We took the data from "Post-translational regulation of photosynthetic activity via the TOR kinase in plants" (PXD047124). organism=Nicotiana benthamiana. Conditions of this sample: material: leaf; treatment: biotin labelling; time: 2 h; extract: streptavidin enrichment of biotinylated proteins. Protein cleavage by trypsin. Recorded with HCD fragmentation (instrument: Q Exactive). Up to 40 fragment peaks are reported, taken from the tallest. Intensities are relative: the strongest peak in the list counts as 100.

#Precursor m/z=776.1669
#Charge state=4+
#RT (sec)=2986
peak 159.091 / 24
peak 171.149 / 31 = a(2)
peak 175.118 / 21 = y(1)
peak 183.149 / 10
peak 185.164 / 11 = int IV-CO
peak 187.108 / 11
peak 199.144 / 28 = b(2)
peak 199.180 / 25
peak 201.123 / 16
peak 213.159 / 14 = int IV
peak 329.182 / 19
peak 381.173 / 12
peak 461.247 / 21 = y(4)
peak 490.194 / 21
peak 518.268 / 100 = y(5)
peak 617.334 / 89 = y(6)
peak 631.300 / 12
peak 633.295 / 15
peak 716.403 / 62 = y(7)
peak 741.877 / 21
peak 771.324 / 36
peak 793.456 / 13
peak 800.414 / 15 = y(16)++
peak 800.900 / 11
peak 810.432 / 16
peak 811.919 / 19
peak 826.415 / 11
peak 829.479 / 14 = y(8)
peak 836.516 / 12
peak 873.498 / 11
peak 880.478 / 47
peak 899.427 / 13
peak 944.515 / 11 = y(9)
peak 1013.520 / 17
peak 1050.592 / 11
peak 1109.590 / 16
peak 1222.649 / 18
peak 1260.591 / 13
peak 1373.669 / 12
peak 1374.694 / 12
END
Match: VVMASDLLALTM[+15.9949]LKPPGEFGADIVVGSAQR (0.55) or VVM[+15.9949]ASDLLALTMLKPPGEFGADIVVGSAQR (0.35)